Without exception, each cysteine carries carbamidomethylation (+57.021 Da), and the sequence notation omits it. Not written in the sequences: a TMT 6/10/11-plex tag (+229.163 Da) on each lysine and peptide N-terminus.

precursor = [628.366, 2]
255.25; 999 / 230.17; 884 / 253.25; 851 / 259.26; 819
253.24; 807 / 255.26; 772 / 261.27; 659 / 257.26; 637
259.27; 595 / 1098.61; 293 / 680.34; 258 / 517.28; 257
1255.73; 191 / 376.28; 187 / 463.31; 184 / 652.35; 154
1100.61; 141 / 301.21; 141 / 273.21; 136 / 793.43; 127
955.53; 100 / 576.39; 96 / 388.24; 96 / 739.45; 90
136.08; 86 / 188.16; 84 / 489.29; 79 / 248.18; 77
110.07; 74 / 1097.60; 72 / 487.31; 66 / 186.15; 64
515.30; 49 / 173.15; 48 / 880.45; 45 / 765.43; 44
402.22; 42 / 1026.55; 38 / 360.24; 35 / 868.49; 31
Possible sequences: {"ASEYLSK": "99%"}
PTMs: only the fixed ones
Monoisotopic mass: 1254.7225 Da
Matched intensity: 30%
Bonds covered: 6 of 6
Neutral mass: 1254.717 Da
Residues the ladder does not order: none
Annotation:
255.25; 999 [unknown] / 230.17; 884 [cleaved tag] / 253.25; 851 [unknown] / 259.26; 819 [unknown]
253.24; 807 [unknown] / 255.26; 772 [unknown] / 261.27; 659 [unknown] / 257.26; 637 [unknown]
259.27; 595 [unknown] / 1098.61; 293 [unknown] / 680.34; 258 [b4] / 517.28; 257 [b3]
1255.73; 191 [precursor] / 376.28; 187 [y1] / 463.31; 184 [y2] / 652.35; 154 [a4]
1100.61; 141 [unknown] / 301.21; 141 [b1] / 273.21; 136 [a1] / 793.43; 127 [b5]
955.53; 100 [y6] / 576.39; 96 [y3] / 388.24; 96 [b2] / 739.45; 90 [y4]
136.08; 86 [imm(Y)] / 188.16; 84 [unknown] / 489.29; 79 [a3] / 248.18; 77 [unknown]
110.07; 74 [unknown] / 1097.60; 72 [unknown] / 487.31; 66 [unknown] / 186.15; 64 [unknown]
515.30; 49 [unknown] / 173.15; 48 [unknown] / 880.45; 45 [unknown] / 765.43; 44 [unknown]
402.22; 42 [unknown] / 1026.55; 38 [unknown] / 360.24; 35 [a2] / 868.49; 31 [unknown]

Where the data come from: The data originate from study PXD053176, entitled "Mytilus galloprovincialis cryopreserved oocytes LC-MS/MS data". Derived from Mytilus galloprovincialis. Enzyme: trypsin. The instrument used was LTQ Orbitrap Elite.